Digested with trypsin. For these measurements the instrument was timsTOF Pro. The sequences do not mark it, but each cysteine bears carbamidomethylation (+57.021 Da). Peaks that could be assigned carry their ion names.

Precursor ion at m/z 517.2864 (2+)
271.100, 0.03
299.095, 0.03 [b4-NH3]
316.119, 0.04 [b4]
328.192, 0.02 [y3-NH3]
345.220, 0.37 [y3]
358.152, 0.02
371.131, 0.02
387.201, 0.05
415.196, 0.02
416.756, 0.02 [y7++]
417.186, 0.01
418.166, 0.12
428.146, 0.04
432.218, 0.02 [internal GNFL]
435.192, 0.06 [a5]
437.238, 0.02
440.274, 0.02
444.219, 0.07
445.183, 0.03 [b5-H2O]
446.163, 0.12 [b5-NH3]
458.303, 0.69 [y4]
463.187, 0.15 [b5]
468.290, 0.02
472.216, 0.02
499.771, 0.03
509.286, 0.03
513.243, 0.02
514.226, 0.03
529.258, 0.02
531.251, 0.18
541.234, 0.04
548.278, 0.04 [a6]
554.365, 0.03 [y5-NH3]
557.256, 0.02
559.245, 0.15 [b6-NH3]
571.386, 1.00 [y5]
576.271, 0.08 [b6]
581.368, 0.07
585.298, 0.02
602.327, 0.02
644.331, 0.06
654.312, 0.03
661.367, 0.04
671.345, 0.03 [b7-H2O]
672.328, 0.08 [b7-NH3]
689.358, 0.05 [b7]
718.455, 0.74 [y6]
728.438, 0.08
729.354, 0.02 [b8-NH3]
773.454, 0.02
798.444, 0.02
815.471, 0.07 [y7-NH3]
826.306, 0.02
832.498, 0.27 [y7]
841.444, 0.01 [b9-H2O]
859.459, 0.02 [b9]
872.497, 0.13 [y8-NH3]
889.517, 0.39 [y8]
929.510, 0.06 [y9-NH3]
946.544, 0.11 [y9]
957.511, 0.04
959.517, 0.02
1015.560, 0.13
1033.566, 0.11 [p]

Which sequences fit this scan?
SGGNFLLGLR (confidence 0.99)